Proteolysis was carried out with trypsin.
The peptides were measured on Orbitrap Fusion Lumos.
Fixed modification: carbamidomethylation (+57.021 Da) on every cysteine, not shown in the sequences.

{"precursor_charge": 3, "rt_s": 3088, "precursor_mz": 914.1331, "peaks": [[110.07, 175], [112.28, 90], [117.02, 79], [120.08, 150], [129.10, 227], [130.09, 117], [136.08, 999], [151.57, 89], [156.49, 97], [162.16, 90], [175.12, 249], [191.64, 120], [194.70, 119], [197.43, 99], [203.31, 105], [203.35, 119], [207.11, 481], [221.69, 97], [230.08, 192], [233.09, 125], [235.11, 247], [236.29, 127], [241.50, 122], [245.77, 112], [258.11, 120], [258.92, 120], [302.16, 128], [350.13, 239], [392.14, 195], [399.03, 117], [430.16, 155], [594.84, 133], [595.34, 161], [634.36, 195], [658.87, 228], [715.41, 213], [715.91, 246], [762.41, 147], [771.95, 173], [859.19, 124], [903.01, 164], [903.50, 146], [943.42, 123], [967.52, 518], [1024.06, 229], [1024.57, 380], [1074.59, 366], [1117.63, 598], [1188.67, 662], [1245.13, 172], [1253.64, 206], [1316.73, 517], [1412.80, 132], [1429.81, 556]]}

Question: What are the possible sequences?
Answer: YADNETLEDFILQAGGLKQTASTVR (very high, 99%)

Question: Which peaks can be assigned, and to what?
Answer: {"immonium Y": 136.08, "y12": 1188.67, "y11": 1117.63, "y14": 1429.81, "y18^2": 967.52, "y13": 1316.73, "a2": 207.11, "y19^2 iso1": 1024.57, "y20^2": 1074.59, "y1": 175.12, "b2": 235.11, "y14^2 iso1": 715.91, "b3": 350.13, "y19^2": 1024.06, "y13^2": 658.87, "y14^2": 715.41, "y23^2": 1253.64, "int. EDF": 392.14, "y6": 634.36, "int. DN": 230.08, "y15^2": 771.95, "y23-17^2": 1245.13, "y12^2 iso1": 595.34, "int. ADNE": 430.16, "immonium F": 120.08, "y7": 762.41, "y12^2": 594.84, "y14-17": 1412.80}